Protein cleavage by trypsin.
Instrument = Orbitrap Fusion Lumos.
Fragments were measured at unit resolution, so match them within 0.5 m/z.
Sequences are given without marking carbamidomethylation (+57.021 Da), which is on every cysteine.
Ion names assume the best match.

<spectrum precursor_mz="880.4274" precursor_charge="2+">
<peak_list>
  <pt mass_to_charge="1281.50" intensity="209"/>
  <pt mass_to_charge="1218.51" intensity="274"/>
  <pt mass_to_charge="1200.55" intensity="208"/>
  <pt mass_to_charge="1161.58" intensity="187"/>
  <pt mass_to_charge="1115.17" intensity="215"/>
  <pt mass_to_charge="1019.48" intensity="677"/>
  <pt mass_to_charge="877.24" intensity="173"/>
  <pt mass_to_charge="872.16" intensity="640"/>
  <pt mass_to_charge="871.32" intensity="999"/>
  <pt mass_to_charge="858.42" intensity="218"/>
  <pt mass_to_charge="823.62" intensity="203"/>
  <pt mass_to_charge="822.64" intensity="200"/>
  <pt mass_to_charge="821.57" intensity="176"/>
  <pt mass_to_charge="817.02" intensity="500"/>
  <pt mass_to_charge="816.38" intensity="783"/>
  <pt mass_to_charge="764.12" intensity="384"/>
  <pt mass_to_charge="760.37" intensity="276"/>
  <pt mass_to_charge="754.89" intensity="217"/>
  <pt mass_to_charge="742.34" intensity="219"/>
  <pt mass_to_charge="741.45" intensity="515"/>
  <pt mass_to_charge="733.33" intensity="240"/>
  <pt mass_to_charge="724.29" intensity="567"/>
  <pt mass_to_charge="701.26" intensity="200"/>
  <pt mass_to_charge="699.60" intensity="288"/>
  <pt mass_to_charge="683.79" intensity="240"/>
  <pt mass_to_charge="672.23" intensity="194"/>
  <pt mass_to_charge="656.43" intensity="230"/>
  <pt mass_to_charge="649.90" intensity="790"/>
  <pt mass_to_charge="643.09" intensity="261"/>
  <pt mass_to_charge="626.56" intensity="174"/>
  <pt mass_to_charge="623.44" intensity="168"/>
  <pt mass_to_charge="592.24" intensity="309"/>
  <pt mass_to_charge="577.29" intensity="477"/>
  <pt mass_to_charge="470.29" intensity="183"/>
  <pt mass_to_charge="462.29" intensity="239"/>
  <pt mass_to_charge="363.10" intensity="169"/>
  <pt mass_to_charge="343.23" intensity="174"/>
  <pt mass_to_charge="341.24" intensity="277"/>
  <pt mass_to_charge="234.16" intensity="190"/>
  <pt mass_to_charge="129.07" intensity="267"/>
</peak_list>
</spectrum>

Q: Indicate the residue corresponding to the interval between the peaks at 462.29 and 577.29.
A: The match is aspartate (D): gap 115.00, residue mass 115.03.

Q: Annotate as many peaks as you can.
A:
234.16,y2
363.10,y3
462.29,y4
577.29,y5
1019.48,y9
341.24,b3
470.29,b4
626.56,b5
741.45,b6
592.24,b10^2
649.90,b11^2
699.60,b12^2
764.12,b13^2
1281.50,b11-NH3
129.07,a1 or y1-H2O
821.57,y7 or b7-NH3
871.32,precursor-H2O^2
742.34,b6 13C

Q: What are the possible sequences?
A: RALERDPTEDDVESK, probability 0.99